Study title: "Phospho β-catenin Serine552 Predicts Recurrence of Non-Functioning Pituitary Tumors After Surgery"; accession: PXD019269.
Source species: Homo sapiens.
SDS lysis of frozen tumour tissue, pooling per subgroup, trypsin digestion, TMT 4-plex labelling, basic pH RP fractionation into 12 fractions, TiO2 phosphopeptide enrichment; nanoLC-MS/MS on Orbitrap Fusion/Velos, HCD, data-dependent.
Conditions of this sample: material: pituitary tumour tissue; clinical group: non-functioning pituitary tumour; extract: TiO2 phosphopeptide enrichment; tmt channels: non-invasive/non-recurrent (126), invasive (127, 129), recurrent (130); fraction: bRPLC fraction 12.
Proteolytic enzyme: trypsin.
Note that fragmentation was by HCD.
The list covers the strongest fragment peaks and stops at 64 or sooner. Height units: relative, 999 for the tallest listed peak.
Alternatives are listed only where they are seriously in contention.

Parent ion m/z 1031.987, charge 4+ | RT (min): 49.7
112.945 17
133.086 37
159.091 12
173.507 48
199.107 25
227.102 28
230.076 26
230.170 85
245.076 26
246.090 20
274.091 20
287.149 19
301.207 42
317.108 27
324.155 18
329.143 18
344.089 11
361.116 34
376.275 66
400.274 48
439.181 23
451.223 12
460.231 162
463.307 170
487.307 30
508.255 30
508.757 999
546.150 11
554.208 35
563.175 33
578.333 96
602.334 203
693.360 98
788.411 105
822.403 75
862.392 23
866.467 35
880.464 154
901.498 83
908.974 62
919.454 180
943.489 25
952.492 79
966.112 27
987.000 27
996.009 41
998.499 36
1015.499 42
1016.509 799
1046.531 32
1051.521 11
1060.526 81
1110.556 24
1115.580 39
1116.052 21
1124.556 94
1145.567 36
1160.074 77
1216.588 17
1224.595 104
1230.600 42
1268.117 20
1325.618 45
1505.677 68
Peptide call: [+229.1629]-AVSDWIDEQEK[+229.1629]GSSEQAESDNMDVPPEDDSK[+229.1629] [99%]
Monoisotopic mass: 4123.9260 Da; Explained intensity: 75%; Protein match: Interleukin enhancer-binding factor 3 (ILF3, Q12906); Position in protein: 44-74; Species: Homo sapiens; Precursor neutral mass: 4123.919 Da; Residues the ladder does not order: D7-E8, Q9-K11, N21-M22
Fragment ions: 508.757 is y7 2+, 602.334 is b4, 919.454 is y6, 463.307 is y2, 460.231 is y6 2+, 880.464 is b11 2+, 788.411 is b5, 1224.595 is b18 2+, 693.360 is y4, 578.333 is y3, 1124.556 is b16 2+, 230.170 is intact tag, 901.498 is b6, 1060.526 is b15 2+, 952.492 is b13 2+, 1160.074 is b17 2+, 822.403 is y5, 1505.677 is b23 2+, 376.275 is y1, 908.974 is b12 2+, 400.274 is b2, 1325.618 is b20 2+, 301.207 is b1, 1230.600 is y9, 996.009 is b14 2+, 1115.580 is y8, 1145.567 is b8, 554.208 is internal-PPEDD, 361.116 is internal-DNM, 487.307 is b3, 227.102 is internal-PE, 317.108 is internal-SDN, 987.000 is b14-H2O 2+, 245.076 is internal-DE, 230.076 is internal-DN, 943.489 is b13-H2O 2+, 199.107 is internal-PE-CO, 439.181 is internal-PPED, 1116.052 is b16-NH3 2+, 246.090 is internal-NM, 1268.117 is b19 2+, 329.143 is internal-EQA, 324.155 is internal-PPE, 159.091 is Imm-W, 451.223 is y6-H2O 2+, 1051.521 is b15-H2O 2+